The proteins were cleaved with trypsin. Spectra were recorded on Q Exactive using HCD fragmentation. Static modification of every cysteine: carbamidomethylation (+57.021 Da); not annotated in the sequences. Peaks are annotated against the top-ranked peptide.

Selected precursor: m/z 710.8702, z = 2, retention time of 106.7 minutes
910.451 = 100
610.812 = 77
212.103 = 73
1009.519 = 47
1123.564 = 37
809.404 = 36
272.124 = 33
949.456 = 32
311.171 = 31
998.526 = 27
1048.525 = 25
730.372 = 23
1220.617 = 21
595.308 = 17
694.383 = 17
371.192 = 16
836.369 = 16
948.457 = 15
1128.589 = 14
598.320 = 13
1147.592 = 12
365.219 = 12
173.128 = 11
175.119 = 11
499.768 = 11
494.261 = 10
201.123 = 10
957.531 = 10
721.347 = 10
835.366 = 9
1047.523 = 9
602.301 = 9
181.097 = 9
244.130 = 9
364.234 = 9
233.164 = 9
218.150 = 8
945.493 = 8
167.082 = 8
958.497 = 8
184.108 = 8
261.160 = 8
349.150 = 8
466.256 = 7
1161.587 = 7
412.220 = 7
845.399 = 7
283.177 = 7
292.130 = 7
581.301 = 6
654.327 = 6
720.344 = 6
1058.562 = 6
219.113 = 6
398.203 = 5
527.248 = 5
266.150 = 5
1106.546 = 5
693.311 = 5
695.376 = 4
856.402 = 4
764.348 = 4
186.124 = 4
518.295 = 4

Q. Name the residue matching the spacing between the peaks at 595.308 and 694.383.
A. A residue mass of 99.068, that of valine (V), matches the observed gap of 99.075.

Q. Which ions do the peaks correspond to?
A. 910.451 is y8+ | 610.812 is y11++ | 212.103 is internal-PN | 1009.519 is y9+ | 1123.564 is y10+ | 809.404 is y7+ | 311.171 is internal-PNV | 1220.617 is y11+ | 595.308 is y5+ | 694.383 is y6+ | 365.219 is y3+ | 173.128 is a2+ | 494.261 is y4+ | 201.123 is b2+ | 602.301 is y11-NH3++ | 218.150 is y2+ | 184.108 is internal-PN-CO | 412.220 is b4+ | 654.327 is y12++ | 219.113 is internal-FA | 398.203 is internal-SPNV | 527.248 is internal-PNVTD | 1106.546 is y10-NH3+

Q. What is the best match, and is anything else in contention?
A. LSPNVTDVTEFAK
Certainty: confident
Close rivals: none close
Probably mixed in: DGVVVIDNSSAWR (2+), giving 175.119 is y1+ | 272.124 is b3+ | 371.192 is b4+ | 720.344 is y6+ | 835.366 is y7+ | 948.457 is y8+ | 1047.523 is y9+